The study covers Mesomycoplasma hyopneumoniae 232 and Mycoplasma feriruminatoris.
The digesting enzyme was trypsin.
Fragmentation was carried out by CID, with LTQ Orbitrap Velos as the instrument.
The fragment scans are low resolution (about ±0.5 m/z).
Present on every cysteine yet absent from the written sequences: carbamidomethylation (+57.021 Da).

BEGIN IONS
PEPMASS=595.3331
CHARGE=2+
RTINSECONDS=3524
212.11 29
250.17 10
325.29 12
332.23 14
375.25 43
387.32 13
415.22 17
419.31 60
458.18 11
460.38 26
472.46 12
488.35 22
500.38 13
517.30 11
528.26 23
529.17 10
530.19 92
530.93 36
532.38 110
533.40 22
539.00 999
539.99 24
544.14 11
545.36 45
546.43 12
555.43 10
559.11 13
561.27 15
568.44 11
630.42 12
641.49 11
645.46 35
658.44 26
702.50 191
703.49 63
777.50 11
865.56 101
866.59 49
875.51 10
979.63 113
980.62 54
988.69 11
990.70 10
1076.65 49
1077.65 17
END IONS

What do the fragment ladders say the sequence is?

The precursor appears at m/z 595.3331 with charge 2+; its neutral mass is 1188.652 Da.

The y-ion series, read from the C-terminus, with a start of 19.018 (water plus a proton):
y(n) 332.23: +313.21 = a gap, not read here
y(n) 419.31: +87.08 = S
y(n) 532.38: +113.07 = L/I
y(n) 645.46: +113.08 = L/I
y(n) 702.50: +57.04 = G
y(n) 865.56: +163.06 = Y
y(n) 979.63: +114.07 = N
y(n) 1076.65: +97.02 = P
Subtract the last y ion from the whole peptide (MH+): 113.01 = L/I

b series, N-terminal end first, starting from the mass of a proton (1.007):
b(n) 488.35: +487.34 = a gap, not read here
b(n) 545.36: +57.01 = G
b(n) 658.44: +113.08 = L/I

Together the steps give LPNYGLLS[313.21 Da], with each open stretch written as its mass. Mass does not tell L from I, so L stands for either.

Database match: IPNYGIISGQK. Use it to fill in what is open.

313.21: GQK, 313.175 by calculation
The peptide's calculated mass is 1188.650 Da.

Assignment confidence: 0.99
Matched peaks: 332.23 is y3, 419.31 is y4, 460.38 is a4, 488.35 is b4, 528.26 is b5-17, 529.17 is b5-17 M+1, 530.19 is y10-18(2+), 532.38 is y5, 533.40 is y5 M+1, 539.00 is y10(2+), 545.36 is b5, 546.43 is b5 M+1, 645.46 is y6, 658.44 is b6, 702.50 is y7, 703.49 is y7 M+1, 865.56 is y8, 866.59 is y8 M+1, 979.63 is y9, 980.62 is y9 M+1, 1076.65 is y10, 1077.65 is y10 M+1